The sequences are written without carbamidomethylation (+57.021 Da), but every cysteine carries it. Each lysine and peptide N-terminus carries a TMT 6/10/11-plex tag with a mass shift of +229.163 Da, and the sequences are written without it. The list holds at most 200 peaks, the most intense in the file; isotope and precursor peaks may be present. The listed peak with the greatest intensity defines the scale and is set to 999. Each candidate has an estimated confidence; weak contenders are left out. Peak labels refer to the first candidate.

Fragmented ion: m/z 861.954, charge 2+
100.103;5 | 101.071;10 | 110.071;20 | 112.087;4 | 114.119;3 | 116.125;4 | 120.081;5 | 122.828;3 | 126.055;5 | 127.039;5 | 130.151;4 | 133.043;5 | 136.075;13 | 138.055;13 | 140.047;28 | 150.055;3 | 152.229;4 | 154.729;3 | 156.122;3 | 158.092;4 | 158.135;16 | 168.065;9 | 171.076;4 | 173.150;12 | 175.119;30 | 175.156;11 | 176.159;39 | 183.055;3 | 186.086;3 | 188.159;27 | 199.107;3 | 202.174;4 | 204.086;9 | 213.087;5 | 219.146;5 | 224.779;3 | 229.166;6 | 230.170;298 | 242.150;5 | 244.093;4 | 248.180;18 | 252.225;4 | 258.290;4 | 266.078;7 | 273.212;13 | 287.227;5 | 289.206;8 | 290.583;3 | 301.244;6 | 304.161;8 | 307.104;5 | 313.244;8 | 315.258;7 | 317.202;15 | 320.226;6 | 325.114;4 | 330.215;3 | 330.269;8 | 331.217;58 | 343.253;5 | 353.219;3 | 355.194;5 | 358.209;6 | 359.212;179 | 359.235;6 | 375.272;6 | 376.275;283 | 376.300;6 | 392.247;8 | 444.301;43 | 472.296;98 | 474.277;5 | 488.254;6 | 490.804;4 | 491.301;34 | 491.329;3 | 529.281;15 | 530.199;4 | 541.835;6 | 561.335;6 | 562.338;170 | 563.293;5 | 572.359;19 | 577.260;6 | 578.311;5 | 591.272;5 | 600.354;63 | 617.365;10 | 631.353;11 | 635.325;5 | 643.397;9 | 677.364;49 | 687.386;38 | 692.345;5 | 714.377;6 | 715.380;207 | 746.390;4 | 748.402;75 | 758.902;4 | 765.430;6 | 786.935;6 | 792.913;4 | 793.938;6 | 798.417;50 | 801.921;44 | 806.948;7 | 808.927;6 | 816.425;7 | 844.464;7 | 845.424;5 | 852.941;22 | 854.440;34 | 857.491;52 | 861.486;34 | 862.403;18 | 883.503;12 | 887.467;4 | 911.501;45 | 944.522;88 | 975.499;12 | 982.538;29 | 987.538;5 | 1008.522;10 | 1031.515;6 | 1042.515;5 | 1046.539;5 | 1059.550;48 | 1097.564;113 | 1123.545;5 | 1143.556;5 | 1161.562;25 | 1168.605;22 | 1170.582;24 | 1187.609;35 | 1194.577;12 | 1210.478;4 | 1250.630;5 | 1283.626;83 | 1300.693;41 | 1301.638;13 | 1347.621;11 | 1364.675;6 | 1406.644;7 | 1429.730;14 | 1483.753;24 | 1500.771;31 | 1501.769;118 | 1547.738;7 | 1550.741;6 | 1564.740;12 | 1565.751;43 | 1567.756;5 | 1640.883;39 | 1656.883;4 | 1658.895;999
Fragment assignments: y1 +K 376.275; y2 +D 491.301; y3 +A 562.338; y4 +D 677.364; y5 +A 748.402; y7 +M(+15.99)I 1008.522; y8 +D 1123.545; b1 +E 359.212; b2 +I 472.296; b3 +Q 600.354; b4 +D 715.380; b6 +M(+15.99)I 975.499; b7 +A 1046.539; b8 +D 1161.562; b10 +AD 1347.621; y2-NH3 474.277; y6-NH3 844.464; y7-CH4SO 944.522; y8-CH4SO 1059.550; y9-CH4SO 1187.609; y10-CH4SO 1300.693; b5-CH4SO 798.417; b6-CH4SO 911.501; b7-CH4SO 982.538; b8-CH4SO 1097.564; b8-H2O 1143.556; b9-CH4SO 1168.605; b10-CH4SO 1283.626; a1 331.217; a2 444.301; a3 572.359; a4 687.386; precursor-H2O++ 852.941; imm. Q 101.071; whole tag 230.170
Potential peptides:
1) EIQDM(+15.99)IADADK: confident
Elemental formula: C67[13C]8H125N15[15N]2O26S
Bond coverage: 9 of 10
Source protein: EF-hand domain-containing protein (NEMVEDRAFT_v1g247005, A7SRU9)
Protein positions: 44-54
Organism: Nematostella vectensis
Order not fixed by the main ion series: M5-I6

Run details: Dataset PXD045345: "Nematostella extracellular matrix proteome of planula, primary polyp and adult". Sample species: Nematostella vectensis. The digestion used trypsin. Data acquired on Q Exactive.